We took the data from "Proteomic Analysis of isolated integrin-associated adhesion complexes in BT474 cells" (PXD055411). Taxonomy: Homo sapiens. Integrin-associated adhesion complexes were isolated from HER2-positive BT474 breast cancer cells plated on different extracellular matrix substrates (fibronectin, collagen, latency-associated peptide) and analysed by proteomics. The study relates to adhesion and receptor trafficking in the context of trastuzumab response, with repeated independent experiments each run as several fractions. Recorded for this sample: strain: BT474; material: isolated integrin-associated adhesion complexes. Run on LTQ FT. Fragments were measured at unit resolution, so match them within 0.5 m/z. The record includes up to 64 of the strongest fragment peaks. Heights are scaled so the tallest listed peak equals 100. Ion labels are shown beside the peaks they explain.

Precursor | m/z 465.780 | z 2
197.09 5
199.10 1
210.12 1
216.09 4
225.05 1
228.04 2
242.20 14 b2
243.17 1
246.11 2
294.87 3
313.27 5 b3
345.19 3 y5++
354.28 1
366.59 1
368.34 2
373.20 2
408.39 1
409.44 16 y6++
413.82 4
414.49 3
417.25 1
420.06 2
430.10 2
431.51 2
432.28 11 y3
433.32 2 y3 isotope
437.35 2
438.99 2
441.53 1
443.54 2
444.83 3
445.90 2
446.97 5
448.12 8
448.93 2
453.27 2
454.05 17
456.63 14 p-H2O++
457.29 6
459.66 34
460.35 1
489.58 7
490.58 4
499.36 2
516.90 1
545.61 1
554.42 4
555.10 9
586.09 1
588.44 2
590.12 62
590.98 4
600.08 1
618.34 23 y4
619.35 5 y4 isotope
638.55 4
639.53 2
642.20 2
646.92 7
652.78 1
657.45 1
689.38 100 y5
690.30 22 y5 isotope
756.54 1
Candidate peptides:
1) LKAWK(ox)P(ox)R - high
Modified residues: oxidation on K5 and oxidation on P6
Elemental formula: C43H71N13O10
Calculated monoisotopic mass: 929.5447 Da
Precursor neutral mass: 929.545 Da
Residues whose order the peaks leave open: K5-R7